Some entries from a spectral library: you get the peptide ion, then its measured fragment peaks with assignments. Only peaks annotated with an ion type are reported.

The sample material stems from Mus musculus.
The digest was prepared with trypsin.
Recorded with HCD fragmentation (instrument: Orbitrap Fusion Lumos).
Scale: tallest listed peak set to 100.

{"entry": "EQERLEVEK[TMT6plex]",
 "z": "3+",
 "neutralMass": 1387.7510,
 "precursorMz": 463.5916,
 "mass": [230.17, 240.10, 241.08, 244.16, 263.12, 286.15, 376.28, 399.24, 487.31, 501.81, 505.32, 525.24, 528.28, 566.33, 604.39, 638.33, 715.42, 733.43, 757.39, 767.37, 785.38],
 "ab": [35, 16, 5, 7, 5, 6, 100, 4, 28, 7, 92, 63, 6, 6, 30, 18, 5, 6, 8, 35, 9],
 "assignment": ["cleaved tag", "b2-H2O", "b2-NH3", "y2-H2O^2", "b4-H2O^2", "internal ER", "y1", "internal ERL", "y2-H2O", "y6^2", "y2", "b4-H2O", "internal ERLE", "y7^2", "y3", "b5-H2O", "y4-H2O", "y4", "a6", "b6-H2O", "b6"]}
Confidence in the match: 0.99

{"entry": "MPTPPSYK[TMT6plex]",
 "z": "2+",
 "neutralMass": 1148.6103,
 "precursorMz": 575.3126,
 "mass": [136.08, 157.10, 167.12, 171.11, 181.10, 185.09, 195.11, 199.11, 201.11, 211.09, 229.10, 230.17, 264.13, 282.14, 312.14, 330.15, 353.21, 362.22, 376.28, 401.74, 410.74, 427.20, 445.21, 452.26, 539.34, 608.36, 626.37, 705.41, 723.42, 802.47, 820.48, 921.52, 1018.58],
 "ab": [2, 3, 1, 8, 8, 5, 2, 6, 7, 1, 6, 10, 1, 6, 2, 19, 1, 36, 21, 2, 64, 1, 1, 1, 28, 3, 50, 4, 100, 1, 53, 11, 1],
 "assignment": ["immonium Y", "internal PS-CO", "internal PP-CO", "internal PT-CO", "internal PT-H2O", "internal PS", "internal PP", "internal PT", "a2", "b2-H2O", "b2", "cleaved tag", "internal PPS-H2O", "internal PPS", "b3-H2O", "b3", "y4-H2O^2", "y4^2", "y1", "y5-H2O^2", "y5^2", "b4", "internal PPSY", "y6-H2O^2", "y2", "y3-H2O", "y3", "y4-H2O", "y4", "y5-H2O", "y5", "y6", "y7"]}
Confidence in the match: 0.99

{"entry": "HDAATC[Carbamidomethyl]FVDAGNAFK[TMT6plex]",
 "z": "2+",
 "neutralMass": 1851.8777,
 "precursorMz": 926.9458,
 "mass": [230.17, 253.09, 306.12, 324.13, 376.28, 395.17, 478.20, 523.34, 594.38, 708.43, 765.45, 836.48, 951.51, 1050.58, 1197.65, 1357.68, 1458.72],
 "ab": [100, 29, 15, 14, 49, 10, 6, 11, 7, 6, 15, 21, 21, 11, 7, 5, 5],
 "assignment": ["cleaved tag", "b2", "b3-H2O", "b3", "y1", "b4", "b5-H2O", "y2", "y3", "y4", "y5", "y6", "y7", "y8", "y9", "y10", "y11"]}
Confidence in the match: 0.99